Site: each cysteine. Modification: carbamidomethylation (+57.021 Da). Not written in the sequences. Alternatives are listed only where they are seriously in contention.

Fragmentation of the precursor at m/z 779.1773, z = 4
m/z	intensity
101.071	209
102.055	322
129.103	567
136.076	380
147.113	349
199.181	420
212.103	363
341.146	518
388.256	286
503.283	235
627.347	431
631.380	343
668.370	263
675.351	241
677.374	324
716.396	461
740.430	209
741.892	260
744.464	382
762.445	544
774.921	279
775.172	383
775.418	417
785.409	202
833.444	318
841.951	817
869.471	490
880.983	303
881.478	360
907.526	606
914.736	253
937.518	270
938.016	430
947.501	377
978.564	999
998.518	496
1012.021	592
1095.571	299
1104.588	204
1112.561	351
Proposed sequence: LRELDLEENKLESLPNEIAYLKDLQK 0.99
Mods: none | Elemental formula: C138H229N35O46 | Monoisotopic mass: 3112.6656 Da | Intensity explained: 89% | Measured neutral mass: 3112.680 Da | Residues the ladder does not order: L1-D5, P15-N16, L24-Q25
Assigned peaks: y8 (978.56) | b14²⁺ (841.95) | y7 (907.53) | b17²⁺ (1012.02) | y1-H2O (129.10) | internal-PNE (341.15) | b8 (998.52) | b7 (869.47) | y12²⁺ (716.40) | b5 (627.35) | y16²⁺ M+1 (938.02) | p-NH3⁴⁺ M+2 (775.42) | p-NH3⁴⁺ M+1 (775.17) | y6 (744.46) | immonium Y (136.08) | b16²⁺ (947.50) | internal-PN (212.10) | b15-H2O²⁺ (881.48) | b9 (1112.56) | y1 (147.11) | y5 (631.38) | b11²⁺ (677.37) | immonium E (102.06) | b14-NH3²⁺ (833.44) | y15²⁺ (880.98) | b19-NH3²⁺ (1095.57) | y3 (388.26) | p-NH3⁴⁺ (774.92) | y16²⁺ (937.52) | b11-H2O²⁺ (668.37) | b12²⁺ (741.89) | y4 (503.28) | b6 (740.43) | immonium Q (101.07) | b13²⁺ (785.41)

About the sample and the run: Sample source (organism): Homo sapiens. Experimental condition: extract: whole proteome; method: triplex SILAC (light/medium/heavy), basic reversed-phase fractionation, Q Exactive; silac mix: light DMSO, medium lenalidomide 1 uM, heavy lenalidomide 10 uM; fraction: 11. The proteins were cleaved with trypsin. MS/MS fragmentation: HCD.